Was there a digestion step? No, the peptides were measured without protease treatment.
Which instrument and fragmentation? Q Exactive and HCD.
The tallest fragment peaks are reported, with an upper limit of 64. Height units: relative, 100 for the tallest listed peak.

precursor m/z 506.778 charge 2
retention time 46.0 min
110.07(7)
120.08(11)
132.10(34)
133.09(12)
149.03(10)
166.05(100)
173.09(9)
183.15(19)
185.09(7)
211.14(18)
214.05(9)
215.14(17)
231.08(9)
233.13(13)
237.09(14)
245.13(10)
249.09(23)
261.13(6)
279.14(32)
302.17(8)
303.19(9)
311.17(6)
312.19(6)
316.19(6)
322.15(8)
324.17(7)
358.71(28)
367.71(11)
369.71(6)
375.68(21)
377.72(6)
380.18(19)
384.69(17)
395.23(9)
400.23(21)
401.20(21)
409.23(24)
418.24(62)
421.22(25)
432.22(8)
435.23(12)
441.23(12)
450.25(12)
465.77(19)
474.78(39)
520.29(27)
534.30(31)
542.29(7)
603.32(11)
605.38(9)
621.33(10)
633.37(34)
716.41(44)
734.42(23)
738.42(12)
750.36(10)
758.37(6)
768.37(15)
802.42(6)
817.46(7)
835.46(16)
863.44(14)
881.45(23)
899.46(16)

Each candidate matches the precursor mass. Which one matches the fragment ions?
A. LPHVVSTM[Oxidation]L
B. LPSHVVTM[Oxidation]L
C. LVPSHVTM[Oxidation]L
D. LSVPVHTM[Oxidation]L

B - LPSHVVTM[Oxidation]L. Matched fragment ions of the b and y series: 11 for A, 13 for B, 10 for C and 9 for D.

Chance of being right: 99%
Matched peaks: 110.07: imm H | 132.10: y1 | 183.15: a2 | 211.14: b2 | 215.14: y2-CH4SO | 261.13: y2-H2O | 279.14: y2 | 316.19: y3-CH4SO | 322.15: internal PSH | 324.17: internal SHV | 358.71: b7-H2O++ | 367.71: b7++ | 380.18: y3 | 421.22: internal PSHV | 432.22: b8-H2O++ | 435.23: b4 | 441.23: b8++ | 474.78: prec-CH4SO++ | 520.29: internal PSHVV | 534.30: b5 | 605.38: a6 | 621.33: internal PSHVVT | 633.37: b6 | 716.41: b7-H2O | 734.42: b7 | 738.42: y7-CH4SO | 802.42: y7 | 817.46: b8-CH4SO | 835.46: y8-CH4SO | 863.44: b8-H2O | 881.45: b8 | 899.46: y8